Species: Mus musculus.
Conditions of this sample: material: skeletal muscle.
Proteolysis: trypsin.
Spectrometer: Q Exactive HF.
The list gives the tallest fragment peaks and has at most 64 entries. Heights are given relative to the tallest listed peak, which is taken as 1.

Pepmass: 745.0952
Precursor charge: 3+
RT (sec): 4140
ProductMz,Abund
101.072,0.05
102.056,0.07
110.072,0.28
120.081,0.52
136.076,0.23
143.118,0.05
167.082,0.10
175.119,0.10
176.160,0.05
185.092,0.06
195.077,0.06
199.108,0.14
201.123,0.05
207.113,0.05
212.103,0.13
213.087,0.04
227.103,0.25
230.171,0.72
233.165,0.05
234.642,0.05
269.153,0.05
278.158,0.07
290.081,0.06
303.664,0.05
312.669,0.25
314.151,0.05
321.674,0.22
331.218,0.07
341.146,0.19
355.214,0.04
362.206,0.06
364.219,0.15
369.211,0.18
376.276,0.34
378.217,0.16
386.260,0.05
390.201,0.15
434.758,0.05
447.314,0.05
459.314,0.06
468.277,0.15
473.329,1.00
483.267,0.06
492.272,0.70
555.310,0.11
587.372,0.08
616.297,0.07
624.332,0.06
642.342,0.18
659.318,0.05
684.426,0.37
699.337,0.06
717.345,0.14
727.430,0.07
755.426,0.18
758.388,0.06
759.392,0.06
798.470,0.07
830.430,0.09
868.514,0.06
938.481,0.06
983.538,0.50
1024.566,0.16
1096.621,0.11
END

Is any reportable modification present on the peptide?
Yes. On the peptide: a TMT 6/10/11-plex tag on the N-terminus and a TMT 6/10/11-plex tag on K16.

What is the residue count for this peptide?
16 residues.

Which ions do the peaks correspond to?
y1 +K[+229.1629] (376.276); y2 +P (473.329); y3 +N (587.372); y4 +P (684.426); y5 +N (798.470); y7 +PE (1024.566); b1 +[+229.1629]-T (331.218); b2 +H (468.277); b2^2+ (234.642); b3 +S (555.310); b3^2+ (278.158); b4 +S (642.342); b4^2+ (321.674); b5 +L (755.426); b5^2+ (378.217); b6 +L (868.514); b6^2+ (434.758); b7 +D (983.538); b7^2+ (492.272); b8 +L (1096.621); b3-H2O^2+ (269.153); b4-H2O (624.332); b4-H2O^2+ (312.669); b5-H2O^2+ (369.211); b7-H2O^2+ (483.267); a5 (727.430); int(PE-CO) (199.108); int(SL) (201.123); int(NP) (212.103); int(PE) (227.103); int(PEN) (341.146); imm E (102.056); imm H (110.072); whole tag (230.171)

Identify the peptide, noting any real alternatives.
[+229.1629]-THSSLLDLIPENPNPK[+229.1629] (prob. 0.99)

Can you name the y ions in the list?
y1, y2, y3, y4, y5 and y7.

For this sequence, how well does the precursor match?
The calculated m/z equals 745.0913; accordingly, the error equals +5.3 ppm.

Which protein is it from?
E3 ubiquitin-protein ligase UBR3 (Ubr3, Q5U430), residues 801 to 816.

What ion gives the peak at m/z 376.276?
The peak at m/z 376.276 is the ion y1, which here means the last residue (K), charge 1+.